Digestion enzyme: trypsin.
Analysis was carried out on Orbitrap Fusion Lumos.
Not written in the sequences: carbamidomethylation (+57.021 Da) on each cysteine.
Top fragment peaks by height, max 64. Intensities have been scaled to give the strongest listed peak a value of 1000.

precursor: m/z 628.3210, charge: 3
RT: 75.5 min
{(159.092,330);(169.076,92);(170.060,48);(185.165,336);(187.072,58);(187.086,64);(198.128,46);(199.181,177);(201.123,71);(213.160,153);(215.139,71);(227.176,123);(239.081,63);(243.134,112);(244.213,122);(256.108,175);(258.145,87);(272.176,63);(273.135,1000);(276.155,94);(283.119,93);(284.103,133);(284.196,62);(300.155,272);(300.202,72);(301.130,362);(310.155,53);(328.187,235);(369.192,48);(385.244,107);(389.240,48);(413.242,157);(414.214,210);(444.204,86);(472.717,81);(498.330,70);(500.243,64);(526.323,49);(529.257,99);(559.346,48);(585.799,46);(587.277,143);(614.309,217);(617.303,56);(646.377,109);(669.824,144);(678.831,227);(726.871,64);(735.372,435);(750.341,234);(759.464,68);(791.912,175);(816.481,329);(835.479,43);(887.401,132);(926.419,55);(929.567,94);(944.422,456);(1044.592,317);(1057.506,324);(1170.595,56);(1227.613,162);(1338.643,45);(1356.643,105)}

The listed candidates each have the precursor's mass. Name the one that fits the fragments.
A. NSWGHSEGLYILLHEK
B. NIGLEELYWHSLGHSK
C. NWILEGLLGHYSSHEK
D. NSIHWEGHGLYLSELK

C
Matched b and y fragment ions: 1 for A, 4 for B, 20 for C and 1 for D.

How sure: firm
Annotated peaks: 276.155 is y2; 500.243 is y4; 587.277 is y5; 750.341 is y6; 887.401 is y7; 444.204 is y7 2+; 944.422 is y8; 472.717 is y8 2+; 1057.506 is y9; 529.257 is y9 2+; 1170.595 is y10; 585.799 is y10 2+; 1227.613 is y11; 614.309 is y11 2+; 1356.643 is y12; 678.831 is y12 2+; 735.372 is y13 2+; 791.912 is y14 2+; 301.130 is b2; 414.214 is b3; 258.145 is y2-H2O; 926.419 is y8-H2O; 1338.643 is y12-H2O; 669.824 is y12-H2O 2+; 283.119 is b2-H2O; 284.103 is b2-NH3; 726.871 is b13-H2O 2+; 273.135 is a2; 187.072 is int(EG); 199.181 is int(IL-CO); 215.139 is int(LE-CO); 227.176 is int(IL); 243.134 is int(LE); 284.196 is int(GLL); 300.155 is int(LEG); 413.242 is int(ILEG); 159.092 is imm. W